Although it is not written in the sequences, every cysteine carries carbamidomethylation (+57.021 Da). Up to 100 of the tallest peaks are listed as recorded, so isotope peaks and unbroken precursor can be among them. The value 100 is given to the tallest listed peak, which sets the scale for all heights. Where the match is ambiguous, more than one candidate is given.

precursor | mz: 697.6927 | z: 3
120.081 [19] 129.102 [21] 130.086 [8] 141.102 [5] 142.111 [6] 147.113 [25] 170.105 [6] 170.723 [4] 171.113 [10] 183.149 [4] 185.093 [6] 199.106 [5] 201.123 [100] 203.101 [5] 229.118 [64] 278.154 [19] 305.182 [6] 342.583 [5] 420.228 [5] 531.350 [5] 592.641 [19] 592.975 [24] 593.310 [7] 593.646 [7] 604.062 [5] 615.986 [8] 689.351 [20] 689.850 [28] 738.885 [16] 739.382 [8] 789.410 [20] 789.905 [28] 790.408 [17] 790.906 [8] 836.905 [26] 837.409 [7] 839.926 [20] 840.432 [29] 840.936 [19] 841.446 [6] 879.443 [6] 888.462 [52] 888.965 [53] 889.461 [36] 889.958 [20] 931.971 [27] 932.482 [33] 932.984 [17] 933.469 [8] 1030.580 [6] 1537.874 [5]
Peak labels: y1-H2O 129.102 | y1-NH3 130.086 | y1 147.113 | int VA 171.113 | int SP 185.093 | int PT 199.106 | a2 201.123 | int TT 203.101 | b2 229.118 | y2 278.154 | y4 420.228 | y17+++ 592.641 | y17+++ isotope 592.975 | y17+++ 2nd isotope 593.310 | y17+++ 3rd isotope 593.646 | y13++ 689.351 | y13++ isotope 689.850 | y14++ 738.885 | y14++ isotope 739.382 | y15++ 789.410 | y15++ isotope 789.905 | y15++ 2nd isotope 790.408 | y15++ 3rd isotope 790.906 | y16++ 839.926 | y16++ isotope 840.432 | y16++ 2nd isotope 840.936 | y17++ 888.462 | y17++ isotope 888.965 | y17++ 2nd isotope 889.461 | y17++ 3rd isotope 889.958 | y18++ 931.971 | y10 1030.580
Best match: DLSPTTVMSEGARNIVAAMK
Confidence in the match: 0.99
Bonds covered: 10 of 19
Organism: Homo sapiens
Observed mass: 2090.056 Da
Order not shown by the fragments: D1-L2, M8-E10, G11-V16

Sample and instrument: The sample analysed here came from Homo sapiens. Recorded for this sample: method: Q Exactive, LC-MS/MS. Note that fragmentation was by HCD.